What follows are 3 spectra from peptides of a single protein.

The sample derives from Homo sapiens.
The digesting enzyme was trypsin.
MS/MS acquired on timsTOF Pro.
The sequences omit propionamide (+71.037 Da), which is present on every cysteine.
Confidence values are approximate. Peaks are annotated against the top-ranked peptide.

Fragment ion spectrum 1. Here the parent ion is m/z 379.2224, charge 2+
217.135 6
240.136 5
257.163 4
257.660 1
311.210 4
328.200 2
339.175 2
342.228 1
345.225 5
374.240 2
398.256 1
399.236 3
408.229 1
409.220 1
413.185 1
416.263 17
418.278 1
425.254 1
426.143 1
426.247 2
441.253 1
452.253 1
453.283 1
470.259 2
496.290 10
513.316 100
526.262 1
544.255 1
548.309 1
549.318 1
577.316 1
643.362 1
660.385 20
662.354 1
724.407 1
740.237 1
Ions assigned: a2 217.135, internal PAA 240.136, y5^2 257.163, y3-NH3 328.200, y3 345.225, y4-NH3 399.236, y4 416.263, y5-NH3 496.290, y5 513.316, y6-NH3 643.362, y6 660.385
Call: PFPAAVR (99%)

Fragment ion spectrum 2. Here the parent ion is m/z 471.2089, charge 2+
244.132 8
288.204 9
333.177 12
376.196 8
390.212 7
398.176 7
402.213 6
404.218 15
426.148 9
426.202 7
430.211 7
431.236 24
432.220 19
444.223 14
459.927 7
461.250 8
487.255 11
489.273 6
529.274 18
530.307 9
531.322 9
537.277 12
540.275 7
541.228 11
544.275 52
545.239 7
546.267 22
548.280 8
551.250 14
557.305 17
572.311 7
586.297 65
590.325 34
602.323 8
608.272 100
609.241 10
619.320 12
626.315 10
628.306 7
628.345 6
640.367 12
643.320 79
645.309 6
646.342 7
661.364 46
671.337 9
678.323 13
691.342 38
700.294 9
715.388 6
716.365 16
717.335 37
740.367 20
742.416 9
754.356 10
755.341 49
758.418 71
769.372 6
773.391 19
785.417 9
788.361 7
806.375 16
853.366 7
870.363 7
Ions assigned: y2-H2O 244.132, y3 333.177, y4 404.218, y5-CH4SO 487.255, y6-CH4SO 544.275, b6-CH4SO 545.239, y5 551.250, y6 608.272, b6 609.241, y7-CH4SO 691.342, y7 755.341, y8-CH4SO 806.375, y8 870.363
Call: ADFGM[+15.9949]AADK (99%)

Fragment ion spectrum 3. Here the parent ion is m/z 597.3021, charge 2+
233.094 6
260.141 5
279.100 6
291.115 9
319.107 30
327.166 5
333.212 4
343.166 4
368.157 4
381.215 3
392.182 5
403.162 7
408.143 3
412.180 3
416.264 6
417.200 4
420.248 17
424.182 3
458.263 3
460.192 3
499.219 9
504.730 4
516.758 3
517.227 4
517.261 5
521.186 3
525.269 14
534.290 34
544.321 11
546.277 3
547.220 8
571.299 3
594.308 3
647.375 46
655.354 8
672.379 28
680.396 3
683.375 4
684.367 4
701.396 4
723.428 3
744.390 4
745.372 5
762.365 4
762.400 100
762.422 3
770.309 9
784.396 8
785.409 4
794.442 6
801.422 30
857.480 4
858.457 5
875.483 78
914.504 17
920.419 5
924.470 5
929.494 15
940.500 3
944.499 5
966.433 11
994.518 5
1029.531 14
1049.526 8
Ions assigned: a3 291.115, b3 319.107, y3 333.212, internal CLD 403.162, y4 420.248, y9-NH3^2 516.758, y5-NH3 517.261, y9^2 525.269, y5 534.290, b5 547.220, y6 647.375, y7-H2O 744.390, y7-NH3 745.372, y7 762.400, y8-H2O 857.480, y8-NH3 858.457, y8 875.483, y9 1049.526
Call: SGCLDINSSVK (99%)

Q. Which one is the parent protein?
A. Propionyl-CoA carboxylase beta chain, mitochondrial (PCCB, P05166).

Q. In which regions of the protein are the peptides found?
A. ADFGMAADK (91-99), SGCLDINSSVK (363-373), PFPAAVR (493-499).

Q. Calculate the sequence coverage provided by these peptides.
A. Residues covered: 27; residues in the protein: 539; coverage: 5%.